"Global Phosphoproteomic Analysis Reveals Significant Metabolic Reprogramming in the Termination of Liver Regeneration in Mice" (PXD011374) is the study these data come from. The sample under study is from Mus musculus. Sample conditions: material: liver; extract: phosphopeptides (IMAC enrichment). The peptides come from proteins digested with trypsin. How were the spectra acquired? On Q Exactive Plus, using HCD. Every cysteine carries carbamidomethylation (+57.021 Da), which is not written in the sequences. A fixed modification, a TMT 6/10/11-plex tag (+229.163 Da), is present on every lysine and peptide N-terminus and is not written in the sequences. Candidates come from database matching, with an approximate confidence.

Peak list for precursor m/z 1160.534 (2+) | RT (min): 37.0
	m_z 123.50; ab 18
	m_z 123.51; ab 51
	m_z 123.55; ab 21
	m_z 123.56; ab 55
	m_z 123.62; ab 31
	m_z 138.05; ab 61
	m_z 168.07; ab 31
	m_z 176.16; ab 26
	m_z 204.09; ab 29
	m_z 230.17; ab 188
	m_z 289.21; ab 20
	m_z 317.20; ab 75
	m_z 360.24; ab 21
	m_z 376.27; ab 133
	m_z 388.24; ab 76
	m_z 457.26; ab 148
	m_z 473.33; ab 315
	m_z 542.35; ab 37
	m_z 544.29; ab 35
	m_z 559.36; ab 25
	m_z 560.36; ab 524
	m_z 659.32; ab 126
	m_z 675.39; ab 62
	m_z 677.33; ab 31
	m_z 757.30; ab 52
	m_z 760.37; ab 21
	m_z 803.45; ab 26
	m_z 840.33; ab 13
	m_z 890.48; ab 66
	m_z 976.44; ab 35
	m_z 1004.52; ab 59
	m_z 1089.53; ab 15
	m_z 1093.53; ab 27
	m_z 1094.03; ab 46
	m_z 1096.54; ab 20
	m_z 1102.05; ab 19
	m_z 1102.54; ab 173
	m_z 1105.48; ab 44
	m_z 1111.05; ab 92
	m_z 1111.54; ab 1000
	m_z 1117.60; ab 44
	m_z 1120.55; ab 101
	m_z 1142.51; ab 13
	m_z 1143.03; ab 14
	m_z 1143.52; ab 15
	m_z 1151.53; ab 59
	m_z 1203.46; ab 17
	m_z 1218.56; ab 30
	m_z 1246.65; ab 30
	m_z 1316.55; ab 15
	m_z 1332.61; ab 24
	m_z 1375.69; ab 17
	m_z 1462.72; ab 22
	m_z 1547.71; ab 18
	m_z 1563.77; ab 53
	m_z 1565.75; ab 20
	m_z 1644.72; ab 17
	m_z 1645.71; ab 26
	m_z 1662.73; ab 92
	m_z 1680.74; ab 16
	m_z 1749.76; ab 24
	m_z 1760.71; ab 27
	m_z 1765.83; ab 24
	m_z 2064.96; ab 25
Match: SAS[Phospho]SDTSEELNSQDSPK
Conf.: high
Mods: phosphorylation on S3
Elemental formula: C85[13C]8H153N22[15N]2O42P
Calculated mass: 2319.0521 Da
Share of listed intensity explained: 78%
Backbone bonds with an ion: 15 of 16
Species: Mus musculus
Precursor neutral mass: 2319.053 Da
Assignments: 376.27 (y1); 473.33 (y2); 560.36 (y3); 675.39 (y4); 803.45 (y5); 890.48 (y6); 1004.52 (y7); 1117.60 (y8); 1246.65 (y9); 1375.69 (y10); 1462.72 (y11); 1563.77 (y12); 1765.83 (y14); 317.20 (b1); 388.24 (b2); 757.30 (b5); 1203.46 (b9); 1316.55 (b10); 1760.71 (b14); 542.35 (y3-H2O); 457.26 (b3-H3PO4); 544.29 (b4-H3PO4); 659.32 (b5-H3PO4); 760.37 (b6-H3PO4); 840.33 (b6-H2O); 976.44 (b8-H3PO4); 1105.48 (b9-H3PO4); 1218.56 (b10-H3PO4); 1332.61 (b11-H3PO4); 1547.71 (b13-H3PO4); 1662.73 (b14-H3PO4); 1749.76 (b15-H3PO4); 289.21 (a1); 360.24 (a2); 1111.54 (prec-H3PO4++); 1151.53 (prec-H2O++); 230.17 (tag ion)